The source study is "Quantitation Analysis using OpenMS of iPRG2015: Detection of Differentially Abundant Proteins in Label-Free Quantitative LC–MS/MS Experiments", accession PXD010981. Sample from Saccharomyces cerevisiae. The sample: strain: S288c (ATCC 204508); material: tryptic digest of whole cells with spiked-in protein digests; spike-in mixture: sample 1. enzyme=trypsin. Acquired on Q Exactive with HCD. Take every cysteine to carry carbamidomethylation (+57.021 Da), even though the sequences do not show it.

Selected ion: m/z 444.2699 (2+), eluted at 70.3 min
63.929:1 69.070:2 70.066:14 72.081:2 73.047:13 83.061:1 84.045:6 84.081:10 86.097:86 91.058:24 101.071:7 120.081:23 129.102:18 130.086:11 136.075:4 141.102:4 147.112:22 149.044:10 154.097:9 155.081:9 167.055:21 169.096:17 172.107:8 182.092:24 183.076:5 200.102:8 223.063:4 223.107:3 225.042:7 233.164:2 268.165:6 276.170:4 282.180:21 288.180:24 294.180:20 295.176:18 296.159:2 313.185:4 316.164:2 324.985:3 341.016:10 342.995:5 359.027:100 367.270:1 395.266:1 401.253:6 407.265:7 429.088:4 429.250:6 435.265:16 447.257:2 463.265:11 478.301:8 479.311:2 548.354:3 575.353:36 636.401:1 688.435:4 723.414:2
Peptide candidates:
1) QAIPALFK [0.99]
Modifications: none
Formula: C43H70N10O10
Theoretical neutral mass: 886.5276 Da
Mass error: -2.7 ppm
Intensity explained: 63%
Bond coverage: 6 of 7
Neutral mass: 886.525 Da
Assigned peaks:
  86.097 L/I immonium
  575.353 y5
  288.180 y5²⁺
  182.092 b2-H2O
  120.081 F immonium
  147.112 y1
  282.180 internal AIP
  294.180 y2
  129.102 y1-H2O
  295.176 b3-H2O
  169.096 internal PA
  435.265 parent-H2O²⁺
  70.066 P immonium
  130.086 y1-NH3
  463.265 b5-H2O
  84.081 K-NH3 immonium
  478.301 y4
  200.102 b2
  172.107 a2
  407.265 y3
  101.071 a1
  429.250 internal PALF
  84.045 Q-NH3 immonium
  183.076 b2-NH3
  276.170 y2-H2O
  688.435 y6
  141.102 internal PA-CO
  313.185 b3
  296.159 b3-NH3
  723.414 b7-H2O
  395.266 internal IPAL